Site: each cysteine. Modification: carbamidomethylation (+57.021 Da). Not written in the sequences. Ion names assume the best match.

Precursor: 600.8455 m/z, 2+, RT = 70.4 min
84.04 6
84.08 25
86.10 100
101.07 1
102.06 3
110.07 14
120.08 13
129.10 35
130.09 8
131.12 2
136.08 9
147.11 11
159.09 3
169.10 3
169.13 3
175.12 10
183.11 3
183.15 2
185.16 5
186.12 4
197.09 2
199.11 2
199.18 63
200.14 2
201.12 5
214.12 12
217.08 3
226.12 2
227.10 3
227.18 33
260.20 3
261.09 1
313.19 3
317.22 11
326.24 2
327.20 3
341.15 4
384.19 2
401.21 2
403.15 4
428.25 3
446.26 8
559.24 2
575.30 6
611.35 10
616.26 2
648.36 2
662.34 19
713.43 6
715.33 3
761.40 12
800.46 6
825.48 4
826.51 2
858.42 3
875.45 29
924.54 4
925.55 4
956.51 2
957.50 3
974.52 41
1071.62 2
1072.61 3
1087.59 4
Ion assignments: y1+ +K 147.11, y2+ +I 260.20, y3+ +G 317.22, y4+ +E 446.26, y5+ +E 575.30, y6+ +S 662.34, y7+ +V 761.40, y8+ +N 875.45, y9+ +V 974.52, y10+ +I 1087.59, b2+ +II 227.18, b3+ +V 326.24, y1-H2O+ 129.10, y1-NH3+ 130.09, y4-H2O+ 428.25, y8-NH3+ 858.42, y9-H2O+ 956.51, y9-NH3+ 957.50, a2+ 199.18, int(VN-CO) 186.12, int(VN) 214.12, int(SE) 217.08, int(VNV) 313.19, int(IVN) 327.20, int(SEEG) 403.15, imm E-H2O 84.04, imm K-NH3 84.08, imm L/I 86.10, imm E 102.06
Suggested sequence: IIVNVSEEGIK (confidence 99%)
Modified residues: none
Molecular formula: C53H93N13O18
Calculated monoisotopic mass: 1199.6762 Da
Matched intensity: 77%
Backbone bonds with an ion: 10 of 10
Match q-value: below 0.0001
Protein: DAB2 (MEDL_3082, A0A8S3PY17)
Measured neutral mass: 1199.676 Da
Stretches of unproven order: none

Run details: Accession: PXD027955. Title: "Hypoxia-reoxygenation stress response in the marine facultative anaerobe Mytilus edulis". The sample under study is from Mytilus edulis. Recorded for this sample: material: digestive gland mitochondria; extract: phosphoprotein enrichment; treatment: normoxic control. Digestion protease: trypsin. Instrument: Q Exactive.